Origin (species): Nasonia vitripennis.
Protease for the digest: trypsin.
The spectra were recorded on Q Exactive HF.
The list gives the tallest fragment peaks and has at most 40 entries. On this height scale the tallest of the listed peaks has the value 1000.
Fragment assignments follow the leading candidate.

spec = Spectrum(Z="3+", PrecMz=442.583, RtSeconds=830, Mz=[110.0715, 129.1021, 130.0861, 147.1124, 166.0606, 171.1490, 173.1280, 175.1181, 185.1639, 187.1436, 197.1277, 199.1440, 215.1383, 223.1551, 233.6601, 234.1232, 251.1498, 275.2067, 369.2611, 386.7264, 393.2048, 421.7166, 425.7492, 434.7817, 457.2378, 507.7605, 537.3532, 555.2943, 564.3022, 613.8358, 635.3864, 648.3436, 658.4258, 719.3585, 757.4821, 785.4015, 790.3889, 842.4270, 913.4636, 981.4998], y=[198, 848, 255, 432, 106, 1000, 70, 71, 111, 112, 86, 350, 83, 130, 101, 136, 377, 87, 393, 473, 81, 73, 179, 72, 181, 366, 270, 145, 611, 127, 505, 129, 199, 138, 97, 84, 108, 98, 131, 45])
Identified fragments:
  110.07 imm. H
  129.10 y1-H2O
  130.09 y1-NH3
  147.11 y1
  171.15 a2
  187.14 internal-LT-CO
  197.13 internal-LT-H2O
  199.14 b2
  215.14 internal-LT
  275.21 y2
  393.20 y6^2+
  421.72 y7^2+
  457.24 y8^2+
  507.76 y9^2+
  555.29 y10-H2O^2+
  564.30 y10^2+
  613.84 y11^2+
  648.34 y5
  785.40 y6
  842.43 y7
  913.46 y8
ID: VVLTAGHC(+57.02)VNKK, 0.99
Elemental formula: C57H100N18O16S
Monoisotopic mass: 1324.7285 Da
Matched intensity: 60%
Bonds covered: 9 of 11
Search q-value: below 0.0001
Species: Nasonia vitripennis